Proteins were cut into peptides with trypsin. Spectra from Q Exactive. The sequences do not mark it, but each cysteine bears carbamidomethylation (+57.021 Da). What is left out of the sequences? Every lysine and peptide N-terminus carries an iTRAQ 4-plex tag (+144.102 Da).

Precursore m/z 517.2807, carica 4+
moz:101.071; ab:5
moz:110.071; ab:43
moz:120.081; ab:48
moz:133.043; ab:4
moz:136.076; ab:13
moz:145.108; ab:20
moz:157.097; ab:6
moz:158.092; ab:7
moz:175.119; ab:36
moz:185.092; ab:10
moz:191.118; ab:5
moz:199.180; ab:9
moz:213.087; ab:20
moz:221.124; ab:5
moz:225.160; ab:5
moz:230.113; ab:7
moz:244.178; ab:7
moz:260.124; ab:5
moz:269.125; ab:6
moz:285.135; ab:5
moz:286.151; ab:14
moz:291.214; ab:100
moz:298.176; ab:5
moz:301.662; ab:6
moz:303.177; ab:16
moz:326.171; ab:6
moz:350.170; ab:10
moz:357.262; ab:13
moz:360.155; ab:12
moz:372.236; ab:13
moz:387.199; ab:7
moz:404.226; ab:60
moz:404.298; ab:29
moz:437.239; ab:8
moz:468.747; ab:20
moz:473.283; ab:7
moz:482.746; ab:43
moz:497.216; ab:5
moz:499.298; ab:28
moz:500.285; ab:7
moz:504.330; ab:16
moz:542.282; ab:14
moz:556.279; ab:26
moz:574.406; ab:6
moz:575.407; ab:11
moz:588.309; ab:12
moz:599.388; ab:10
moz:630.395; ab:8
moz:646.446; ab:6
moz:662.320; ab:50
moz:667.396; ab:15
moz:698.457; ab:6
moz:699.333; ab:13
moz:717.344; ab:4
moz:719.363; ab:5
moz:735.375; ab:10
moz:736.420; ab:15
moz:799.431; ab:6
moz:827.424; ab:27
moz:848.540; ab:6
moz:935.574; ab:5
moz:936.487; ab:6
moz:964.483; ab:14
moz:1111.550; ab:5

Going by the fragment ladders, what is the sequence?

Since the precursor at m/z 517.2807 has charge 4+, its neutral mass is 2065.094 Da.

y series, C-terminal end first, starting from the mass of water plus a proton (19.018):
y1 175.119: +156.101 = R
y2 303.177: +128.058 = Q
y3 404.226: +101.049 = T
y5 630.395: +226.169 = a gap consistent with L/I + L/I
Final y -> MH+: 1435.71 = unidentified residues

b series read N-terminus first; origin at a proton (1.007):
b1 244.178: +243.171 = V with the terminal +144.10
b2 357.262: +113.084 = L/I
b3 504.330: +147.068 = F
b4 667.396: +163.066 = Y
b5 827.424: +160.028 = C(+57.02)
b6 964.483: +137.059 = H
b7 1111.550: +147.067 = F

From b 1111.550, y 630.395 and the neutral mass: 325.16 = unidentified residues

That gives VLFYCHF[325.16 Da][226.169 Da]TQR; these steps do not settle the rest. Leu and Ile weigh the same, so both are written L.

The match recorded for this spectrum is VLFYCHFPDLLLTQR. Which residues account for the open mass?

PDL weighs 325.164, for the gap of 325.16.
LL weighs 226.168, for the gap of 226.169.
Total: 2065.094 Da calculated, 2065.094 Da from the precursor.

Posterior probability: 99%
Labelled peaks: imm(Q) at 101.07; imm(H) at 110.07; imm(F) at 120.08; imm(C(cam)) at 133.04; imm(Y) at 136.08; intact tag at 145.11; y1-NH3 at 158.09; y1 at 175.12; internal PD-CO at 185.09; internal PD at 213.09; internal TQ at 230.11; b1 at 244.18; internal HF at 285.14; y2-NH3 at 286.15; y2 at 303.18; internal PDL at 326.17; b2 at 357.26; internal FPD at 360.16; y3-NH3 at 387.20; y3 at 404.23; b6++ at 482.75; internal HFPD at 497.22; y4-H2O at 499.30; y4-NH3 at 500.29; b3 at 504.33; b7++ at 556.28; y5 at 630.40; b9++ at 662.32; b4 at 667.40; a5 at 799.43; b5 at 827.42; a6 at 936.49; b6 at 964.48; b7 at 1111.55